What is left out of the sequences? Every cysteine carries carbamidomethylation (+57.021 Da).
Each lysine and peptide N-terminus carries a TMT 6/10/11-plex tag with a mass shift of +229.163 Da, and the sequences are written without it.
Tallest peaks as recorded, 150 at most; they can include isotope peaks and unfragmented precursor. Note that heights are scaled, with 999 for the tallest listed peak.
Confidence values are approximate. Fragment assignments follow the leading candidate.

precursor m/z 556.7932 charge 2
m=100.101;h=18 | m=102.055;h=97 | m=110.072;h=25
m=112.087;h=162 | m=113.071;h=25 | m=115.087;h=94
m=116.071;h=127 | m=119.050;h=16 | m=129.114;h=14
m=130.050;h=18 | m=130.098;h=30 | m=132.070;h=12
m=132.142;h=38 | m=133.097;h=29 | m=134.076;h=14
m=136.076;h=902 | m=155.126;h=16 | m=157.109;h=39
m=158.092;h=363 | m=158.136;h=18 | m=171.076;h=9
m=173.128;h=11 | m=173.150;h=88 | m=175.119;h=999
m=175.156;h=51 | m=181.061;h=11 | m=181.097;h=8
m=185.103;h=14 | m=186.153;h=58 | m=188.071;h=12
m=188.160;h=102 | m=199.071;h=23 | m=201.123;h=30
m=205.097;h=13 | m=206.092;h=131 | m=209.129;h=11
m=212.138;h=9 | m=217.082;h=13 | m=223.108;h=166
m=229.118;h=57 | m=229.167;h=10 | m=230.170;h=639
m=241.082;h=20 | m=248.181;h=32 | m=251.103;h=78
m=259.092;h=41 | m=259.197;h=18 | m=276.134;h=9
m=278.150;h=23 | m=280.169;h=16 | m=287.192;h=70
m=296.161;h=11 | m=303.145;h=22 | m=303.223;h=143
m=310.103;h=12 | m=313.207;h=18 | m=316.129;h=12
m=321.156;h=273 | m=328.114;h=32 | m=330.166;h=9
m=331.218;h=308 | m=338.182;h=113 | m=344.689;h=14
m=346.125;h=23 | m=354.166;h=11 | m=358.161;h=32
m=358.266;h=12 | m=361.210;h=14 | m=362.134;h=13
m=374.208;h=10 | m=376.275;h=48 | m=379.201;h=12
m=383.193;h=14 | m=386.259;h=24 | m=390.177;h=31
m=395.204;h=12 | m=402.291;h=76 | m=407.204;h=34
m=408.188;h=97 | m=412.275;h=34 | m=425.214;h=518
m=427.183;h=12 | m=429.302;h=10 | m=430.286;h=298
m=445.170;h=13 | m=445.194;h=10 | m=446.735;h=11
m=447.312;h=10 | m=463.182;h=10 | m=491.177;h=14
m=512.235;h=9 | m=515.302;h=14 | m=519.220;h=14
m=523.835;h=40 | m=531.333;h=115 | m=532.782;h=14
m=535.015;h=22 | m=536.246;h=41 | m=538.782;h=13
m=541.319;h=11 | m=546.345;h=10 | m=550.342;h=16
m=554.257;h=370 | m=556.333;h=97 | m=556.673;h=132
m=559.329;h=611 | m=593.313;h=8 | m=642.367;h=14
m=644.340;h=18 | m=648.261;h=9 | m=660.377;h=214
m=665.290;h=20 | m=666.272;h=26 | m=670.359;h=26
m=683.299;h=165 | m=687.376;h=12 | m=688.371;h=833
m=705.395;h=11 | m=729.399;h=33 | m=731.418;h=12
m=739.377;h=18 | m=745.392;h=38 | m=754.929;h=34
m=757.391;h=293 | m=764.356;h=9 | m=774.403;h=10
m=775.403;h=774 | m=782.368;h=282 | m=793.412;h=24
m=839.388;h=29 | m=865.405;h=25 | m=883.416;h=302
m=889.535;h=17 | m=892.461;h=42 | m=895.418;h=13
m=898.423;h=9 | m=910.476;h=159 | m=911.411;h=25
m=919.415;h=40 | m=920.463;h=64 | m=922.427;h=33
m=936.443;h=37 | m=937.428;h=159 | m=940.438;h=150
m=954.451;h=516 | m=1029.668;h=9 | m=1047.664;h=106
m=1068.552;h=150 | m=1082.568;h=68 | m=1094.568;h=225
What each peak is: y1 (175.119), immonium Y (136.076), b4 (688.371), b5 (775.403), intact tag (230.170), b3 (559.329), y3 (425.214), y4 (554.257), y1-NH3 (158.092), b1 (331.218), b2 (430.286), b5-H2O (757.391), y6 (782.368), y2-NH3 (321.156), a4 (660.377), int SY-CO (223.108), y5 (683.299), immonium R-NH3 (112.087), a1 (303.223), a3 (531.333), y2 (338.182), immonium E (102.055), y3-NH3 (408.188), int SY (251.103), a2 (402.291), b6-H2O (920.463), int VE (229.118), y4-H2O (536.246), int EE (259.092), y1-H2O (157.109), b2-H2O (412.275), y3-H2O (407.204), int VEE (358.161), int EES-H2O (328.114), int VE-CO (201.123), b4-H2O (670.359), y5-NH3 (666.272), int ES-H2O (199.071), int EES (346.125), int EE-H2O (241.082), y5-H2O (665.290), immonium R (129.114), int ES (217.082), b3-H2O (541.319), int VEES (445.194), y6-H2O (764.356)
Peptide: TVEESYR
ID confidence: 0.99
Elemental formula: C45[13C]4H78N11[15N]O17 | Precursor error: +0.5 ppm | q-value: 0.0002 | Organism: Staphylococcus aureus | Precursor neutral mass: 1111.572 Da | Stretches of unproven order: none

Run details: Derived from Staphylococcus aureus. Sample details: tmt mix: ticagrelor doses and temperatures (2D thermal proteome profiling). The enzyme used for digestion was trypsin. The measurements were made on Q Exactive.